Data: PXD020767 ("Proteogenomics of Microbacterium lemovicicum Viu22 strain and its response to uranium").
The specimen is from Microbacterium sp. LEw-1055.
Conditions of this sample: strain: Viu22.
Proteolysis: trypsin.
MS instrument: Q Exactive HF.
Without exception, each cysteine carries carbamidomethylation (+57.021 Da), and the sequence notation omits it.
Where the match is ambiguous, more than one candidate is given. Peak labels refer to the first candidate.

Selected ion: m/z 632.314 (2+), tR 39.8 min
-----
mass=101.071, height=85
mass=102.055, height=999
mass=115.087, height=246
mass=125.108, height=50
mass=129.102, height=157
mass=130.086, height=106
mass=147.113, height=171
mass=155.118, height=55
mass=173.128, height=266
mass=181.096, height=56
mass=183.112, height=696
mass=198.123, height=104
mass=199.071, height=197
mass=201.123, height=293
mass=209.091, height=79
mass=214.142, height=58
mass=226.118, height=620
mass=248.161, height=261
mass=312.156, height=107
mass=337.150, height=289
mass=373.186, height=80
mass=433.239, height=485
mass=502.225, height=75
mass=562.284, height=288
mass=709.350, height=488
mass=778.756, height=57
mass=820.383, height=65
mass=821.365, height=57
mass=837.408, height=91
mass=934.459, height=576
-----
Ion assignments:
| m/z | ion |
|---|---|
| 101.071 | imm Q |
| 102.055 | imm E |
| 129.102 | y(1)-H2O |
| 130.086 | y(1)-NH3 |
| 147.113 | y(1) |
| 173.128 | a(2) |
| 183.112 | b(2)-H2O |
| 198.123 | internal PQ-CO |
| 201.123 | b(2) |
| 226.118 | internal PQ |
| 248.161 | y(2) |
| 312.156 | b(3)-H2O |
| 373.186 | internal PQF |
| 433.239 | y(4) |
| 502.225 | internal EPQF |
| 562.284 | y(5) |
| 709.350 | y(6) |
| 820.383 | y(7)-NH3 |
| 837.408 | y(7) |
| 934.459 | y(8) |
Likeliest peptide: LSEPQFEGQTK
Reliability: near certain
Calculated mass: 1262.6143 Da
Matched intensity: 84%
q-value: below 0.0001
Neutral mass: 1262.613 Da